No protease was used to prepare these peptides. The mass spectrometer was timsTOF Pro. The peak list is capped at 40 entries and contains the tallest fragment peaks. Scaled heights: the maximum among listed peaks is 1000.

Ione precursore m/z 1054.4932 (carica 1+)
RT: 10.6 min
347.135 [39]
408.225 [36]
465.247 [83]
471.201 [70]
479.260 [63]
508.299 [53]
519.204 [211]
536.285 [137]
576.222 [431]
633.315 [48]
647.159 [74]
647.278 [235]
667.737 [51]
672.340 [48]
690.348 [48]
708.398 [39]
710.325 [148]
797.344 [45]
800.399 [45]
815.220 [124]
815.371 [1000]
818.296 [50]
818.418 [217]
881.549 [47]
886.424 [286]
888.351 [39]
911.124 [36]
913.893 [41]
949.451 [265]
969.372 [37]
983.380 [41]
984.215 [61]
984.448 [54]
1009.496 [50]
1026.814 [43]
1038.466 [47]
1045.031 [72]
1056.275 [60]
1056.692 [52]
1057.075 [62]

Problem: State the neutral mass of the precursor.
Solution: First m/z − 1.00728, then × 1: 1053.486 Da.

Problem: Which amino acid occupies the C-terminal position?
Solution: That is serine (S).

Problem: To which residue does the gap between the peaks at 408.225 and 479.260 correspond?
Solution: Subtraction gives 71.035, which matches the residue mass of alanine (A) (71.037).

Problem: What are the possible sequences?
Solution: APAPAAGPGQMS
Confidence: 0.99
Other candidates: none

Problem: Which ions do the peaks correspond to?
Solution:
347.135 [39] n/a
408.225 [36] b5
465.247 [83] internal-PAPAAG
471.201 [70] n/a
479.260 [63] b6
508.299 [53] n/a
519.204 [211] n/a
536.285 [137] b7
576.222 [431] n/a
633.315 [48] n/a
647.159 [74] n/a
647.278 [235] y7
667.737 [51] n/a
672.340 [48] b9-H2O
690.348 [48] b9
708.398 [39] n/a
710.325 [148] n/a
797.344 [45] n/a
800.399 [45] b10-H2O
815.220 [124] n/a
815.371 [1000] y9
818.296 [50] n/a
818.418 [217] b10
881.549 [47] n/a
886.424 [286] y10
888.351 [39] n/a
911.124 [36] n/a
913.893 [41] n/a
949.451 [265] b11
969.372 [37] n/a
983.380 [41] n/a
984.215 [61] n/a
984.448 [54] n/a
1009.496 [50] n/a
1026.814 [43] n/a
1038.466 [47] n/a
1045.031 [72] n/a
1056.275 [60] n/a
1056.692 [52] n/a
1057.075 [62] n/a

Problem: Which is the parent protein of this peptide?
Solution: ATP synthase F(1) complex subunit delta, mitochondrial (Atp5f1d, Q9D3D9), residues 28 to 39.

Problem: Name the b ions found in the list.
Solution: b5, b6, b7, b9, b10 and b11.